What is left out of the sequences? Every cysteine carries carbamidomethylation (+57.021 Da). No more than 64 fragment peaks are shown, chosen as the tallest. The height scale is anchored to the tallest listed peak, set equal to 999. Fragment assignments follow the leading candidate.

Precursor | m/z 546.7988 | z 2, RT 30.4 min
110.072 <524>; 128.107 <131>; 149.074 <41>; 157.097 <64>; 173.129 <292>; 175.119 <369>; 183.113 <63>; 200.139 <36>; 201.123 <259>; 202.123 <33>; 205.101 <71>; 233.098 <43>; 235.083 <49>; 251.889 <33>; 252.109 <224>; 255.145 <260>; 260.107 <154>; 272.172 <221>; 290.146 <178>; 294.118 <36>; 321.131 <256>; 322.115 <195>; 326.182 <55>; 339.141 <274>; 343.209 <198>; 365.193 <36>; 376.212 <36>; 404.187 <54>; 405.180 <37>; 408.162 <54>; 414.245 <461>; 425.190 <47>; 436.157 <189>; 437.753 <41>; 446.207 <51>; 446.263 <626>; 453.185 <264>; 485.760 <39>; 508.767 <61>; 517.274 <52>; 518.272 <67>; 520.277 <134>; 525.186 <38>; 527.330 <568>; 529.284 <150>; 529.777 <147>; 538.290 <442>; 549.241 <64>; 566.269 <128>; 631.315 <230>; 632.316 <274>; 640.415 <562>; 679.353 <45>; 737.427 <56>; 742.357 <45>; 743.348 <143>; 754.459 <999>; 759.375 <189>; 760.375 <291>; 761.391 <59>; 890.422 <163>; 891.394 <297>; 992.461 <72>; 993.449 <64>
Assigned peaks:
110.072,imm(H)
175.119,y1
252.109,NH internal
255.145,y2-NH3
272.172,y2
321.131,b3-H2O
322.115,b3-NH3
326.182,y3-NH3
339.141,b3
343.209,y3
365.193,HNL internal
414.245,y4
425.190,a4
436.157,b4-NH3
437.753,y8-NH3++
446.263,y8++
453.185,b4
527.330,y5
538.290,prec-NH3++
549.241,b5-NH3
566.269,b5
640.415,y6
679.353,b6
737.427,y7-NH3
754.459,y7
Hits:
  SNHNLLAAPR	99%
Molecular formula: C46H77N17O14; Observed mass: 1091.583 Da; Residues the ladder does not order: S1-N2

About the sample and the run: Taxonomy: Homo sapiens. Ion dissociation was performed by HCD.